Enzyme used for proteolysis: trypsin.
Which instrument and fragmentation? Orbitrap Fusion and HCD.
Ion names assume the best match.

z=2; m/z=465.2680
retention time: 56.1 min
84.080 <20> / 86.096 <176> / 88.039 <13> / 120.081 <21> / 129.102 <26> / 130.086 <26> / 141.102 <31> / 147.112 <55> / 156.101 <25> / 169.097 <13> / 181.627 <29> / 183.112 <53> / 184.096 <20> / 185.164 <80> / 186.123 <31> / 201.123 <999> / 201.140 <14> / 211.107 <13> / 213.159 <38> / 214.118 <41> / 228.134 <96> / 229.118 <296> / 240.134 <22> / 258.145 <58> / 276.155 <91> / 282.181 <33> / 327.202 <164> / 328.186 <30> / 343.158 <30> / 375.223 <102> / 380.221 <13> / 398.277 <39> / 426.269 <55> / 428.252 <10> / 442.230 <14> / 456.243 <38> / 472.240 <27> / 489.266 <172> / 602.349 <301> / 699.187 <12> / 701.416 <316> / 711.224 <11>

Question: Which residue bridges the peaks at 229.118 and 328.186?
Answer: They sit 99.068 apart, and that matches valine (V) (residue mass 99.068).

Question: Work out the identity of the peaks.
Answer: 147.112 = y1 +K | 276.155 = y2 +E | 375.223 = y3 +V | 489.266 = y4 +N | 602.349 = y5 +I | 701.416 = y6 +V | 229.118 = b2 +DL | 328.186 = b3 +V | 129.102 = y1-H2O | 130.086 = y1-NH3 | 258.145 = y2-H2O | 472.240 = y4-NH3 | 211.107 = b2-H2O | 88.039 = a1 | 201.123 = a2 | 185.164 = int LV-CO | 186.123 = int NV-CO | 213.159 = int LV | 214.118 = int NV | 228.134 = int IN | 327.202 = int VIN | 343.158 = int NVE | 426.269 = int VINV | 456.243 = int INVE | 84.080 = immonium K-NH3 | 86.096 = immonium L/I

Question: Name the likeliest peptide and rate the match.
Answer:
1. DLVINVEK - almost certain, 99%